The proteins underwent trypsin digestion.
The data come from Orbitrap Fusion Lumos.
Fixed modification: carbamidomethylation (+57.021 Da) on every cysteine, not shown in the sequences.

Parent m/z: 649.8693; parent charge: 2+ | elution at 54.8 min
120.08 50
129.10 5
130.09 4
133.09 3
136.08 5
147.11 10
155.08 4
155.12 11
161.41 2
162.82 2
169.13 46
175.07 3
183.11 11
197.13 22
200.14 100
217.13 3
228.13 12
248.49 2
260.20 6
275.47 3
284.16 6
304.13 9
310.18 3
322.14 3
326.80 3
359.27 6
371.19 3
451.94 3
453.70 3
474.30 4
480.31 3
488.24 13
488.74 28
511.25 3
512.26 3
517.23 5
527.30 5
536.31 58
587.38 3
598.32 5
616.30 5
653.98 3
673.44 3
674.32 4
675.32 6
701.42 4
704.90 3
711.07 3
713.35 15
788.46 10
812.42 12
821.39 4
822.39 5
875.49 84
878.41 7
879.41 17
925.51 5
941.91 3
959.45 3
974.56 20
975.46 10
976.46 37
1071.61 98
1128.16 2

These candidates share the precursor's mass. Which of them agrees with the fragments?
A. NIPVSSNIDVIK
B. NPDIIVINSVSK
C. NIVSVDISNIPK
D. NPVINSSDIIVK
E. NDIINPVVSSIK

A. Ion matches (b and y): 13 for A, 1 for B, 4 for C, 4 for D and 2 for E.

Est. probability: 0.99
Identified fragments:
y1: 147.11
y2: 260.20
y3: 359.27
y4: 474.30
y5: 587.38
y6: 701.42
y7: 788.46
y8: 875.49
y9: 974.56
y10: 1071.61
y10²⁺: 536.31
b2: 228.13
b6: 598.32
y1-H2O: 129.10
y1-NH3: 130.09
y10-H2O²⁺: 527.30
a2: 200.14
int. PV-CO: 169.13
int. SS: 175.07
int. PV: 197.13
int. PVS: 284.16
int. PVSS: 371.19